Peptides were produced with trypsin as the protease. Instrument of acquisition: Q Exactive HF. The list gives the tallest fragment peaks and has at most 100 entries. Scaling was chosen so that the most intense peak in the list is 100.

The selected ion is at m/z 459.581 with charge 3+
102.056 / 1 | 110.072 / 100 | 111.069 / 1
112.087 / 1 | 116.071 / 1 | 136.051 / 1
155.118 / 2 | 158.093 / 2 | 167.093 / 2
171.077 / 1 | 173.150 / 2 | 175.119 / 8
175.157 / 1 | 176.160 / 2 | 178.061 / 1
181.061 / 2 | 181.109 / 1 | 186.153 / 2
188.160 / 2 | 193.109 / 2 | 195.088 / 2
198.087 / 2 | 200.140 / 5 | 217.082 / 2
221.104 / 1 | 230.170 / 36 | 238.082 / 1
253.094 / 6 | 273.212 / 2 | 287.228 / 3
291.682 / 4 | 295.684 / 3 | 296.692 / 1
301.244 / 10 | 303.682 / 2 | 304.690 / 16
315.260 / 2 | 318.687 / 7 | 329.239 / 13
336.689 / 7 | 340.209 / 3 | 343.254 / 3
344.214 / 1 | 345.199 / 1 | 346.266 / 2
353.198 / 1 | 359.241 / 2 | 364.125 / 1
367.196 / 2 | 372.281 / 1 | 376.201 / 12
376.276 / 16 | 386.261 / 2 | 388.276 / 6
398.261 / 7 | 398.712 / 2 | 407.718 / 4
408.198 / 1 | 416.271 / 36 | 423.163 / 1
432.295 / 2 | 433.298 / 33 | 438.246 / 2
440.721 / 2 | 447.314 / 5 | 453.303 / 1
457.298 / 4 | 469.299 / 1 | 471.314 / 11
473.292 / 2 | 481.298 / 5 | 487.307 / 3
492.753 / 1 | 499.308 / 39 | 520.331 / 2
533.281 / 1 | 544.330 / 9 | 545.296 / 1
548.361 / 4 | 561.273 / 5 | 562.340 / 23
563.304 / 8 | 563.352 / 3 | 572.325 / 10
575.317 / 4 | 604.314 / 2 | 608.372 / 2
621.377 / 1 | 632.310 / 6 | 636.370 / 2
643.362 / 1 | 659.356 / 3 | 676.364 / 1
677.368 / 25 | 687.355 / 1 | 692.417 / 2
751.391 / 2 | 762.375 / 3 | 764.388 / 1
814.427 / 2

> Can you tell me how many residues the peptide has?
8 residues long.

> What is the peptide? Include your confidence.
(+229.16)-VSM(+15.99)HDEGK(+229.16)
Confidence in the match: confident
Other candidates: -

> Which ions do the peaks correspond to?
376.28 [y1 +K(+229.16)] | 433.30 [y2 +G] | 562.34 [y3 +E] | 677.37 [y4 +D] | 814.43 [y5 +H] | 407.72 [y5^2] | 329.24 [b1 +(+229.16)-V] | 416.27 [b2 +S] | 563.30 [b3 +M(+15.99)] | 408.20 [b5^2 +HD] | 544.33 [y3-H2O] | 659.36 [y4-H2O] | 398.71 [y5-H2O^2] | 398.26 [b2-H2O] | 499.31 [b3-CH4SO] | 545.30 [b3-H2O] | 636.37 [b4-CH4SO] | 751.39 [b5-CH4SO] | 301.24 [a1] | 388.28 [a2] | 438.25 [precursor-CH4SO^3] | 253.09 [int. HD] | 102.06 [imm(E)] | 110.07 [imm(H)] | 230.17 [tag ion]

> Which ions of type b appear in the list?
b1, b2, b3 and b5.

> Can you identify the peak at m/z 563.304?
Ion b3 is the peak at m/z 563.304: the first 3 residues (VSM), charge 1+.